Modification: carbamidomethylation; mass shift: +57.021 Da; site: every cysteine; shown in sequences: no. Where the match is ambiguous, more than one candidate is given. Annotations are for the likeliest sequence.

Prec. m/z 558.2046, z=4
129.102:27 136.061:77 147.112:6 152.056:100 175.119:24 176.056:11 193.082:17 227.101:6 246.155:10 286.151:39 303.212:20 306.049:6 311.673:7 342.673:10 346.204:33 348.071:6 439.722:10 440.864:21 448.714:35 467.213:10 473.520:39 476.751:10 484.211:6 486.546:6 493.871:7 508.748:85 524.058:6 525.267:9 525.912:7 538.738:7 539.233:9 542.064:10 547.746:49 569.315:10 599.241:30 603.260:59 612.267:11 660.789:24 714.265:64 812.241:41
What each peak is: y1 +R (175.119), y2 +K (303.212), y4 +HE (569.315), y5(2+) +D (342.673), y7(2+) +PD (448.714), y11(3+) (473.520), b2 +RE (286.151), b6 (812.241), y9-98(2+) (547.746), y10-98(2+) (612.267), y11-98(2+) (660.789), b4-98 (484.211), b5-98 (599.241), b6-98 (714.265), internal PE (227.101)
Best candidate: RES(+79.97)EDDPES(+79.97)EPDDHEKR - confident, 99%
Elemental formula: C81H126N26O44P2
Calculated monoisotopic mass: 2228.7896 Da
Precursor error: -0.2 ppm
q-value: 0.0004
Source protein: Intron Large complex component GCFC2 (GCFC2, P16383)
Species: Homo sapiens
Precursor neutral mass: 2228.789 Da
Order not shown by the fragments: R1-E2, S3-D6, P7-E10, P11-D12, H14-E15

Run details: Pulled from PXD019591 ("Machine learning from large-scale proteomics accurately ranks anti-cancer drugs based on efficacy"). The sample was prepared from Homo sapiens. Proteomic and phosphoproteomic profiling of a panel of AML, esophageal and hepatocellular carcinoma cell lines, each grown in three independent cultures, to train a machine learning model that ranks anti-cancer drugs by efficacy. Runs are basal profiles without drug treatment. The sample: material: cancer cell line. Digestion was done with trypsin. MS used: Q Exactive Plus.